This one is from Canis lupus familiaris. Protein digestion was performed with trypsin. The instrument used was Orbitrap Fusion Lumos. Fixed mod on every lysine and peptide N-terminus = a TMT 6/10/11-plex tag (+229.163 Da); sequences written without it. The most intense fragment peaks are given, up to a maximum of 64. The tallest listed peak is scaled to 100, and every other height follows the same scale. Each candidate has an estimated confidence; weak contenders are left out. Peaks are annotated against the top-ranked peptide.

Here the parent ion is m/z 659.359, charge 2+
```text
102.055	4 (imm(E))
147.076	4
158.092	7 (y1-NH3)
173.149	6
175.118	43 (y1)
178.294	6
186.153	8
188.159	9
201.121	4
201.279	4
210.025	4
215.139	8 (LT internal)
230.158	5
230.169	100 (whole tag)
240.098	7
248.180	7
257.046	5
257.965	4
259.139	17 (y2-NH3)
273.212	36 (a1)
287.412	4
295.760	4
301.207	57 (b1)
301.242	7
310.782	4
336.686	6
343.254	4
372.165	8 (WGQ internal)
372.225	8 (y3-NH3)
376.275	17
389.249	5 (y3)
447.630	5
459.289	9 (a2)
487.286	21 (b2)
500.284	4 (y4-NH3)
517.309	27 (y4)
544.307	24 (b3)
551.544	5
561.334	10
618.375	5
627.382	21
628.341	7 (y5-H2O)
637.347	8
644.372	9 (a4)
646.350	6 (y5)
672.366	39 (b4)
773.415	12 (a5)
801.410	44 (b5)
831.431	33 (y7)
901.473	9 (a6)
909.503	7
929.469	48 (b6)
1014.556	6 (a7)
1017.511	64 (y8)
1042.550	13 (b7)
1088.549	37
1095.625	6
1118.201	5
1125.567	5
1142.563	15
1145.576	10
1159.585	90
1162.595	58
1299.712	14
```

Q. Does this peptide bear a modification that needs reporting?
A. No, none to report.

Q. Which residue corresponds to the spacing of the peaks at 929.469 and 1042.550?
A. The two peaks differ by 113.081; this matches leucine or isoleucine (L/I), residue mass 113.084.

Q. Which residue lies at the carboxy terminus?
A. That is arginine (R).

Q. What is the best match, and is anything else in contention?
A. AWGQEQLTR 99%

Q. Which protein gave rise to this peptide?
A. Bone marrow stromal antigen 2 (bst2-1, A0A7R6PQ54), residues 114 to 122 (not unique: other genes encoding it, 2).